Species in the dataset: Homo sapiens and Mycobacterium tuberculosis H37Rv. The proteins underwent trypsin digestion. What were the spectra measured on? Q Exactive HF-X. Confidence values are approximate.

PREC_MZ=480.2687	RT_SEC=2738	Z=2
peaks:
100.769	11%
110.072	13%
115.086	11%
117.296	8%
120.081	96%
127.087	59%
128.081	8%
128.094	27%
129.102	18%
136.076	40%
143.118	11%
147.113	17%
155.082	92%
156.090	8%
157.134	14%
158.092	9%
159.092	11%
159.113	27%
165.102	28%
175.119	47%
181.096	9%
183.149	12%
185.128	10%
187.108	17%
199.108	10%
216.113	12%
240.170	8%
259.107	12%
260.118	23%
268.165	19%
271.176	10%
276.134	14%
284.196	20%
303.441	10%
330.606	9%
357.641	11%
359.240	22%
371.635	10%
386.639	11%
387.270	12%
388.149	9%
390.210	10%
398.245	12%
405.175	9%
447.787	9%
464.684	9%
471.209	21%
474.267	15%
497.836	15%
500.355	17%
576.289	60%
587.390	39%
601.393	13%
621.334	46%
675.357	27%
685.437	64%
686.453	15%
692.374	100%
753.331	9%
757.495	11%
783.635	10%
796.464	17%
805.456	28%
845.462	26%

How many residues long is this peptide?
The peptide has 9 residues.

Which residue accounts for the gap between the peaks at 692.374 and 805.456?
Peak-to-peak difference 113.082; matches leucine or isoleucine (L/I), residue mass 113.084.

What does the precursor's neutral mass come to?
That works out to 958.523 Da: (m/z − 1.00728) × 2.

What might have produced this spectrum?
GPIAFDALR - firm

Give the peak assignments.
692.374 is y6 | 120.081 is F immonium | 155.082 is b2 | 127.087 is a2 | 175.119 is y1 | 621.334 is y5 | 805.456 is y7 | 359.240 is y3 | 268.165 is b3 | 474.267 is y4 | 157.134 is int(IA-CO) | 271.176 is y2-NH3 | 185.128 is int(IA) | 158.092 is y1-NH3 | 405.175 is int(AFDA) | 240.170 is a3

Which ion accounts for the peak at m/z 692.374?
It is y6 at m/z 692.374: the last 6 residues (AFDALR), charge 1+.

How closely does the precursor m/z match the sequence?
Calculated m/z 480.2691 implies an error of -0.8 ppm.

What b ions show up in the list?
b2 and b3.

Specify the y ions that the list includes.
y1, y3, y4, y5, y6 and y7.